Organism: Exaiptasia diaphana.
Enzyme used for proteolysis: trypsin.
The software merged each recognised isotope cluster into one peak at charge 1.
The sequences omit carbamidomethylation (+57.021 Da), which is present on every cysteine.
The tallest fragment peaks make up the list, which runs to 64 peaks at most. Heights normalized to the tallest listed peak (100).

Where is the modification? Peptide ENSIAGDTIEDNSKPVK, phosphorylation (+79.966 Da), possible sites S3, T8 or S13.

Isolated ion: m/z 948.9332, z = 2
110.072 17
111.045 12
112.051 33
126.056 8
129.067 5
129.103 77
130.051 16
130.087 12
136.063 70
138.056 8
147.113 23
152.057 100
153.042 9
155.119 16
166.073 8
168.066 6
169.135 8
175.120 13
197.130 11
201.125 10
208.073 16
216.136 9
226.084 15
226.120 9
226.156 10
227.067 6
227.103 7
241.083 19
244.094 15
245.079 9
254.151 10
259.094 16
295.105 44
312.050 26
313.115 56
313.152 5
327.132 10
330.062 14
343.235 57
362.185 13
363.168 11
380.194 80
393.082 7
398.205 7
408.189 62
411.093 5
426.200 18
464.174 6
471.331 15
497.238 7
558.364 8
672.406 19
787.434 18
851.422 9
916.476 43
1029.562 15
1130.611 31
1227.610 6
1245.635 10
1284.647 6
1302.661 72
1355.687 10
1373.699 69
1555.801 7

ENS(+79.97)IAGDTIEDNSKPVK, modified at S3. S3 fits y10+ at 1130.611, y12+ at 1302.661 and y13+ at 1373.699; the alternative, T8, fails to. It is S3, and not S13, that fits y8+ at 916.476, y12+ at 1302.661 and y13+ at 1373.699.

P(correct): 99%
Fragment matches:
147.113 y1+
343.235 y3+
471.331 y4+
558.364 y5+
672.406 y6+
787.434 y7+
916.476 y8+
1029.562 y9+
1130.611 y10+
1245.635 y11+
1302.661 y12+
1373.699 y13+
244.094 b2+
411.093 b3+
129.103 y1-H2O+
130.087 y1-NH3+
1284.647 y12-H2O+
1355.687 y13-H2O+
1555.801 y15-H3PO4+
226.084 b2-H2O+
227.067 b2-NH3+
313.115 b3-H3PO4+
393.082 b3-H2O+
426.200 b4-H3PO4+
497.238 b5-H3PO4+
129.067 internal-AG
169.135 internal-PV-CO
197.130 internal-PV
216.136 internal-SK
226.156 internal-KP
245.079 internal-ED